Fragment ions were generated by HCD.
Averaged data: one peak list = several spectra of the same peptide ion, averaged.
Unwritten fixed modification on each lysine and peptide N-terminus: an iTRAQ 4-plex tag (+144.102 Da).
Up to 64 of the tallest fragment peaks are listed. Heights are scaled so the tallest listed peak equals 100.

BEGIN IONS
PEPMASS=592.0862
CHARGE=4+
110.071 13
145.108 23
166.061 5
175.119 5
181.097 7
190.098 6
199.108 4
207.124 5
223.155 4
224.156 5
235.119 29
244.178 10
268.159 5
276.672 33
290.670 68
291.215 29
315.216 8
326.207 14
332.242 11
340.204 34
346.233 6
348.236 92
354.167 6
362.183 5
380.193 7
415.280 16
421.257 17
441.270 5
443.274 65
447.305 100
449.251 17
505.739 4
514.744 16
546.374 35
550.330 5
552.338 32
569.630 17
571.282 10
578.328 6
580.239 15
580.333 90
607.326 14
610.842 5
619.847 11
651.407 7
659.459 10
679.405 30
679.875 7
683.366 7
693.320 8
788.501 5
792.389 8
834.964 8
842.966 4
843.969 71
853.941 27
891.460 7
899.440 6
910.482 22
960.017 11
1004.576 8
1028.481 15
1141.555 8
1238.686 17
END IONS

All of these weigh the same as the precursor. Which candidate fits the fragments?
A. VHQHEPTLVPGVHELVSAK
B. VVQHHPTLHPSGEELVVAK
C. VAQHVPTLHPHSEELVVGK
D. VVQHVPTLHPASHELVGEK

Best fit: C
Match counts for b and y ions: 2 for A, 2 for B, 23 for C and 3 for D.

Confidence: near certain, 99%
Ions assigned: 447.305 [y3]; 348.236 [y2]; 580.333 [b4]; 843.969 [y14^2]; 290.670 [b4^2]; 443.274 [b3]; 546.374 [y4]; 340.204 [b5^2]; 552.338 [a4]; 679.405 [b5]; 291.215 [y1]; 235.119 [HP internal]; 853.941 [b14^2]; 145.108 [intact tag]; 910.482 [b15^2]; 449.251 [PTLH internal]; 1238.686 [y10]; 569.630 [b14^3]; 415.280 [a3]; 580.239 [PHSEE internal]; 607.326 [b15^3]; 110.071 [imm H]; 960.017 [b16^2]; 619.847 [y10^2]; 659.459 [y5]; 244.178 [b1]; 1004.576 [y8]; 315.216 [b2]; 693.320 [PHSEEL internal]; 834.964 [y14-18^2]; 683.366 [PTLHPH internal]; 651.407 [a5]; 181.097 [PT-18 internal]; 224.156 [y3^2]; 441.270 [ELVV internal]; 788.501 [y6]; 207.124 [HP-28 internal]; 610.842 [y10-18^2]; 199.108 [PT internal]